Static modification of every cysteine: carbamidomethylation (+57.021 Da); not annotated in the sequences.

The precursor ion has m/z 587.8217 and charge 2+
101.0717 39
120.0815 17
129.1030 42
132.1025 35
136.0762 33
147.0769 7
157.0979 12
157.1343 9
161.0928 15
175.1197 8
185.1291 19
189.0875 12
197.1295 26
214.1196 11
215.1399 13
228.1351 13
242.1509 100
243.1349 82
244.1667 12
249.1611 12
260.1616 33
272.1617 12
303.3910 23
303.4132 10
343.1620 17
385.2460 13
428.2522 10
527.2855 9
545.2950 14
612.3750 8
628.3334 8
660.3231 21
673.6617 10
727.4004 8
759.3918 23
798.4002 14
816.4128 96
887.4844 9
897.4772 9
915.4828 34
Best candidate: TSDKLDVGVQL
Confidence: 0.99
Molecular formula: C50H87N13O19
Monoisotopic mass: 1173.6241 Da
Share of listed intensity explained: 68%
Bond coverage: 7 of 10
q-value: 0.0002
Species: Drosophila melanogaster
Cleavage: one end was not made by the enzyme
Annotated peaks:
242.1509 y_2-18
816.4128 b_8
243.1349 y_2-17
129.1030 internal VG-28
101.0717 Q immonium
132.1025 y_1
915.4828 b_9
260.1616 y_2
759.3918 b_7
660.3231 b_6
161.0928 a_2
798.4002 b_8-18
545.2950 b_5
228.1351 internal VQ
157.0979 internal VG
189.0875 b_2
527.2855 b_5-18
897.4772 b_9-18
887.4844 a_9

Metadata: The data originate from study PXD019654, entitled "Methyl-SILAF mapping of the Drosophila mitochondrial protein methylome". The sample derives from Drosophila melanogaster. Enzyme used for proteolysis: trypsin. Tandem mass spectra were obtained by HCD.